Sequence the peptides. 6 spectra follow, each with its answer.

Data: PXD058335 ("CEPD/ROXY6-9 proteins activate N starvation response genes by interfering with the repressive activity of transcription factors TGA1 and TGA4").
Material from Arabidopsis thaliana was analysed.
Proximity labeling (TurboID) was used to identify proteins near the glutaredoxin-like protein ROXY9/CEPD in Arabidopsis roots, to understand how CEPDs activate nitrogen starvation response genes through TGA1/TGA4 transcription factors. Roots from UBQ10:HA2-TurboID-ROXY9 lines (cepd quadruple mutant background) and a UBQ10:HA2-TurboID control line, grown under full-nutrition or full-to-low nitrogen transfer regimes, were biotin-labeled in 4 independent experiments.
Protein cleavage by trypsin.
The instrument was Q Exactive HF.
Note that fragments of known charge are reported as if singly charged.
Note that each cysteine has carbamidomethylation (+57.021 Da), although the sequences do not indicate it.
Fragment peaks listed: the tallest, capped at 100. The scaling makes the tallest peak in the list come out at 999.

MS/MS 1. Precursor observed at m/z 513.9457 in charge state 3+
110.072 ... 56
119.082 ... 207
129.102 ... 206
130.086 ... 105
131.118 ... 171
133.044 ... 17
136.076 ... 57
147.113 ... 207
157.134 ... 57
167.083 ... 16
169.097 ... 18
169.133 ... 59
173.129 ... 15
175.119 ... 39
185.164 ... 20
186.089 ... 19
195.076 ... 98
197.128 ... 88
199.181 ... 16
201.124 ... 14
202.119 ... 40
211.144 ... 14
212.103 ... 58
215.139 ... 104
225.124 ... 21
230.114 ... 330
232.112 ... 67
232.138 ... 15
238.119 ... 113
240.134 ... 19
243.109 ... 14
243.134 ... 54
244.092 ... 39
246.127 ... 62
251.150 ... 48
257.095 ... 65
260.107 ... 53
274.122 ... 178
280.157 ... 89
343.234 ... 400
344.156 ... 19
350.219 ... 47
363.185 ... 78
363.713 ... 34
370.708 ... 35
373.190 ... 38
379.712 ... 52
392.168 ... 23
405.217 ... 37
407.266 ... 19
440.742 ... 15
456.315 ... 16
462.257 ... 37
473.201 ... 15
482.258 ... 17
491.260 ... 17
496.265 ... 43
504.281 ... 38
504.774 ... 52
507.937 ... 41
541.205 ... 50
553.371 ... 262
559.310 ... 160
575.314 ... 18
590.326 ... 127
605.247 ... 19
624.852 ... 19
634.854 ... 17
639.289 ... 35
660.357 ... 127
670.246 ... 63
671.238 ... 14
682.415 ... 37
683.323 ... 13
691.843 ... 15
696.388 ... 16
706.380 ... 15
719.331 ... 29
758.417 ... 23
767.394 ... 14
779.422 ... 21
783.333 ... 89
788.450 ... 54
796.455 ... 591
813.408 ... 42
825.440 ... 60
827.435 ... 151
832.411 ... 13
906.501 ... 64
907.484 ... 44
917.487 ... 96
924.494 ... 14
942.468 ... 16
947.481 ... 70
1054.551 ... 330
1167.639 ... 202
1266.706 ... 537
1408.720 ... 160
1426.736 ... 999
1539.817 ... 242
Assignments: 147.113 y1 +K, 363.185 y3 +SE, 462.257 y4 +V, 559.310 y5 +P, 280.157 y5^2, 660.357 y6 +T, 788.450 y7 +K, 917.487 y8 +E, 1054.551 y9 +H, 1167.639 y10 +L, 1266.706 y11 +V, 1426.736 y12 +C, 274.122 b2 +LC, 373.190 b3 +V, 440.742 b7^2, 491.260 b8^2 +T, 129.102 y1-H2O, 130.086 y1-NH3, 575.314 y10-H2O^2, 624.852 y11-H2O^2, 1408.720 y12-H2O, 482.258 b8-H2O^2, 246.127 a2, 507.937 prec-H2O^3, 1539.817 prec, 169.133 int(PV-CO), 197.128 int(PV), 232.112 int(CV-CO), 251.150 int(LH), 260.107 int(CV), 350.219 int(VLH), 110.072 imm(H), 133.044 imm(C(cam))
Possible sequences:
1) LCVLHEKTPVSEK | 99%
Monoisotopic mass: 1538.8127 Da; Cleavages seen: 11 of 12

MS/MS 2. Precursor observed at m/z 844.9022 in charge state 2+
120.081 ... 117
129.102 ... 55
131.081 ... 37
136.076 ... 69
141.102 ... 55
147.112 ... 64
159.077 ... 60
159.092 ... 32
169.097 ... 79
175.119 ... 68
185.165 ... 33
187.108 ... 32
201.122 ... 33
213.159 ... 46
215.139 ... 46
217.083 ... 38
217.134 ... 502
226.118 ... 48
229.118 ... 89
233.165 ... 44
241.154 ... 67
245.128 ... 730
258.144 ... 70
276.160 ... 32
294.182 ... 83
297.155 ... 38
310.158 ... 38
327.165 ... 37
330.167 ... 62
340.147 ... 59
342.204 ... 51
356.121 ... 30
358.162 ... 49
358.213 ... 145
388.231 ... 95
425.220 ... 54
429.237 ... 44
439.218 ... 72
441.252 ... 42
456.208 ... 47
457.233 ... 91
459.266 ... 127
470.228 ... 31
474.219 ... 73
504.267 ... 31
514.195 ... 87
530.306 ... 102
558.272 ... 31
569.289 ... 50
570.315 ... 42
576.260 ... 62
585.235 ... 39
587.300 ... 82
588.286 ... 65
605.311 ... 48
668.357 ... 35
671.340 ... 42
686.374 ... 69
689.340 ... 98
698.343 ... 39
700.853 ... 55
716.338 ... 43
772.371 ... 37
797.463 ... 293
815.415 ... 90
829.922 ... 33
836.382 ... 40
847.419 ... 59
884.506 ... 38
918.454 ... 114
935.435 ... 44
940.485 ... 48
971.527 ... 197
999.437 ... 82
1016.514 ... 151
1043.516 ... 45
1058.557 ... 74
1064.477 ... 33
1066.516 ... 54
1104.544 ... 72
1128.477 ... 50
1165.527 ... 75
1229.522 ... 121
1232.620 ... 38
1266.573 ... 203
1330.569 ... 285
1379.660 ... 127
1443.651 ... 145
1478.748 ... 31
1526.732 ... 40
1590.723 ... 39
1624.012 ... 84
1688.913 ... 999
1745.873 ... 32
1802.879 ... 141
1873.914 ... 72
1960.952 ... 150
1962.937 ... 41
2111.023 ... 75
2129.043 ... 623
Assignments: 147.112 y1 +K, 276.160 y2 +E, 576.260 y6, 689.340 y7 +I, 847.419 y9 +SA, 918.454 y10 +A, 1104.544 y12 +SV, 1232.620 y14 +GA, 700.853 y16^2 +PA, 514.195 b5, 585.235 b6 +A, 129.102 y1-H2O, 258.144 y2-H2O, 671.340 y7-H2O, 836.382 prec-NH3^2
Possible sequences:
1) (ac)-MDPAGASVASAIGGEGEK | 90%
Monoisotopic mass: 1687.7723 Da; Cleavages seen: 10 of 17

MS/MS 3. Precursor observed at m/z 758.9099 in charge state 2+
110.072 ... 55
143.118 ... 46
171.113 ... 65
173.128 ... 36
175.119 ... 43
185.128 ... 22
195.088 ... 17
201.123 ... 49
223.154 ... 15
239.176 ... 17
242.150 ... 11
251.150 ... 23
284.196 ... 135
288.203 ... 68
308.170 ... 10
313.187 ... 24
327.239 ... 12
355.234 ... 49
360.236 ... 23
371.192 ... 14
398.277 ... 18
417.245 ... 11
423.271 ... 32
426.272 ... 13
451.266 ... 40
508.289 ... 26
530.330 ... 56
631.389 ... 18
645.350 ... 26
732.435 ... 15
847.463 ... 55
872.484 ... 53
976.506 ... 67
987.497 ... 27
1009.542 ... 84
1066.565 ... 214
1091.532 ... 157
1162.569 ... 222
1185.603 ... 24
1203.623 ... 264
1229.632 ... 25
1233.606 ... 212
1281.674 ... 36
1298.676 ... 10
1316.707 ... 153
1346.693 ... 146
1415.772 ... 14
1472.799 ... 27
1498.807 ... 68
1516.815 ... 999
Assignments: 175.119 y1 +R, 288.203 y2 +L, 417.245 y3 +E, 530.330 y4 +I, 1009.542 y8, 1066.565 y9 +G, 1203.623 y10 +H, 1316.707 y11 +L, 1415.772 y12 +V, 201.123 b2 +TV, 451.266 b4 +LH, 508.289 b5 +G, 645.350 b6 +H, 987.497 b9 +IND, 1229.632 b11 +IE, 1185.603 y10-H2O, 173.128 a2, 423.271 a4, 1516.815 prec, 308.170 int(LHG), 110.072 imm(H)
Possible sequences:
1) TVLHGHINDIELR | 90%
Monoisotopic mass: 1515.8158 Da; Cleavages seen: 10 of 12

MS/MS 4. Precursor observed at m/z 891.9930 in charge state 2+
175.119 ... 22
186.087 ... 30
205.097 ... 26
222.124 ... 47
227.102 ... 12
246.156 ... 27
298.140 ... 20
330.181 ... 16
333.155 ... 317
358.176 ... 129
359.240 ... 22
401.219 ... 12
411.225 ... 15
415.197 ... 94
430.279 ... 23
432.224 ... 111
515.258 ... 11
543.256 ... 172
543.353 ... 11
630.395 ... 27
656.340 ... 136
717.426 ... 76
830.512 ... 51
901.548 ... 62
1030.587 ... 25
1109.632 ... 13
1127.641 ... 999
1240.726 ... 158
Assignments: 175.119 y1 +R, 246.156 y2 +A, 359.240 y3 +L, 430.279 y4 +A, 630.395 y6 +SL, 717.426 y7 +S, 830.512 y8 +L, 901.548 y9 +A, 1030.587 y10 +E, 1127.641 y11 +P, 1240.726 y12 +L, 358.176 b3 +(pyro)-QVF, 415.197 b4 +G, 543.256 b5 +Q, 656.340 b6 +L, 1109.632 y11-H2O, 330.181 a3, 515.258 a5, 186.087 int(GQ), 205.097 int(FG), 227.102 int(PE), 298.140 int(PEA), 333.155 int(FGQ), 411.225 int(LPEA), 432.224 int(VFGQ)
Possible sequences:
1) (pyro)-QVFGQLPEALSSLALAR | 99%
Monoisotopic mass: 1781.9676 Da; Cleavages seen: 13 of 16

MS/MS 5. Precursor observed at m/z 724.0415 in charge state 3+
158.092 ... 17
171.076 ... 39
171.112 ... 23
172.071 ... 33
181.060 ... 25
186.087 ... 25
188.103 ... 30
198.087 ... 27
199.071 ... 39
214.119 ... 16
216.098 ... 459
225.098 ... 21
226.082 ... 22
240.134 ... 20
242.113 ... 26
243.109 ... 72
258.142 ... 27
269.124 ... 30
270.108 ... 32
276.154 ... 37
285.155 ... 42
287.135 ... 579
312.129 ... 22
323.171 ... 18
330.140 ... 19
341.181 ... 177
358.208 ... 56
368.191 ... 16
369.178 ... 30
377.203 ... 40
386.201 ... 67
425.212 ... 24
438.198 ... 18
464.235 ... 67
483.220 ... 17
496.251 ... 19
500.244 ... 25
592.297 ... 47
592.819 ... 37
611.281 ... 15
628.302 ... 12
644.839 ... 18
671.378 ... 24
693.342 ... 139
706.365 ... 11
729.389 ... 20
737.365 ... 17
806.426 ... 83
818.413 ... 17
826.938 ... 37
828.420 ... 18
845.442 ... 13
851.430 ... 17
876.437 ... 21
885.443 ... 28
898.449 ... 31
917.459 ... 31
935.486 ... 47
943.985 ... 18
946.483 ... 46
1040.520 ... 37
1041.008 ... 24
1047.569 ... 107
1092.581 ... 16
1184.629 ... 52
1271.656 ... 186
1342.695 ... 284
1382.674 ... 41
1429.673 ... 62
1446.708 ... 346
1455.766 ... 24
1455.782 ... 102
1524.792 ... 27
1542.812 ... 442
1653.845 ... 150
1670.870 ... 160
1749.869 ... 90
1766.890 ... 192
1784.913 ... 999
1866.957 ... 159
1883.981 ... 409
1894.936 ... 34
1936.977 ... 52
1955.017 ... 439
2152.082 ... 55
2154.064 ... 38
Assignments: 276.154 y2 +EK, 377.203 y3 +T, 464.235 y4 +S, 592.297 y5 +Q, 693.342 y6 +T, 806.426 y7 +I, 1047.569 y9 +IQ, 1184.629 y10 +H, 592.819 y10^2, 1271.656 y11 +S, 1342.695 y12 +A, 1455.782 y13 +L, 1542.812 y14 +S, 1670.870 y15 +Q, 1784.913 y16 +N, 1883.981 y17 +V, 1955.017 y18 +A, 216.098 b2 +TN, 287.135 b3 +A, 386.201 b4 +V, 500.244 b5 +N, 628.302 b6 +Q, 828.420 b8 +SL, 258.142 y2-H2O, 917.459 y8-NH3, 1524.792 y14-H2O, 1653.845 y15-NH3, 826.938 y15-H2O^2, 1766.890 y16-H2O, 1866.957 y17-NH3, 198.087 b2-H2O, 199.071 b2-NH3, 269.124 b3-H2O, 270.108 b3-NH3, 368.191 b4-H2O, 369.178 b4-NH3, 483.220 b5-NH3, 611.281 b6-NH3, 188.103 a2, 358.208 a4, 158.092 int(NA-CO), 171.112 int(AV), 186.087 int(NA), 214.119 int(VN), 225.098 int(SH), 243.109 int(NQ), 285.155 int(NAV), 312.129 int(NQS-H2O), 330.140 int(NQS)
Possible sequences:
1) TNAVNQSLASHIQITQSTEK | 99%
Monoisotopic mass: 2169.1026 Da; Cleavages seen: 16 of 19

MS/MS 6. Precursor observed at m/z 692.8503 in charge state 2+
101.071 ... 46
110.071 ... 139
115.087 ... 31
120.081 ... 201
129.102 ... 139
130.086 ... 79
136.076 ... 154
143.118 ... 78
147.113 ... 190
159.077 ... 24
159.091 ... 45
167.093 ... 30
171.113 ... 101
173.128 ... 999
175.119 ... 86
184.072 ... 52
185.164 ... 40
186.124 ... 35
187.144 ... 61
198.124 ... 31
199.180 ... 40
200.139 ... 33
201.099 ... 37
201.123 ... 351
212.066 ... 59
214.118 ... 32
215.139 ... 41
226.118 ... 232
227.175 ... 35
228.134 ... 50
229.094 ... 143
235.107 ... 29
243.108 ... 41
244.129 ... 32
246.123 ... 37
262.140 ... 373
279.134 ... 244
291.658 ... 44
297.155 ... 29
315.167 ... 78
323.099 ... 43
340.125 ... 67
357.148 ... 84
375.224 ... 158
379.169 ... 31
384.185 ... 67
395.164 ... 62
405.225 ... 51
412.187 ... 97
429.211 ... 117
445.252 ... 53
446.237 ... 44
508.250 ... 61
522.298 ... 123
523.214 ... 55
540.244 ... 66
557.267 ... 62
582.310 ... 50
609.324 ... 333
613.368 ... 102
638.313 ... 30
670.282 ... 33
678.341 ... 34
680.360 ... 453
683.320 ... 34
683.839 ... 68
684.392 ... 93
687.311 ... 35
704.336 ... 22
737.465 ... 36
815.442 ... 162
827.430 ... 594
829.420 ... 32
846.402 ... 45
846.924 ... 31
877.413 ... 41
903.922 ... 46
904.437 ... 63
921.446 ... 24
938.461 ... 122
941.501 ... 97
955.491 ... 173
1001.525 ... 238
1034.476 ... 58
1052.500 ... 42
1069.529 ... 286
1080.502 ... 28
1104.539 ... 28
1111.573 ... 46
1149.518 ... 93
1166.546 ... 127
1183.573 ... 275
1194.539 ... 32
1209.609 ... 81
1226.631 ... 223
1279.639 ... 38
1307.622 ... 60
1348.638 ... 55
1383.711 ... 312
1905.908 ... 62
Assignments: 147.113 y1 +K, 262.140 y2 +D, 375.224 y3 +I, 609.324 y5 +SF, 680.360 y6 +A, 827.430 y7 +F, 955.491 y8 +Q, 1069.529 y9 +N, 1183.573 y10 +N, 201.123 b2 +SL, 315.167 b3 +N, 429.211 b4 +N, 557.267 b5 +Q, 704.336 b6 +F, 129.102 y1-H2O, 130.086 y1-NH3, 244.129 y2-H2O, 938.461 y8-NH3, 1052.500 y9-NH3, 1166.546 y10-NH3, 1279.639 y11-NH3, 297.155 b3-H2O, 412.187 b4-NH3, 540.244 b5-NH3, 687.311 b6-NH3, 1104.539 b10-H2O, 173.128 a2, 683.839 prec-NH3^2, 159.077 int(AS), 200.139 int(LN-CO), 201.099 int(NN-CO), 228.134 int(LN), 229.094 int(NN), 235.107 int(SF), 243.108 int(NQ), 101.071 imm(Q), 120.081 imm(F)
Possible sequences:
1) SLNNQFASFIDK selected as M+1 | 90%
Monoisotopic mass: 1382.6830 Da; Cleavages seen: 9 of 11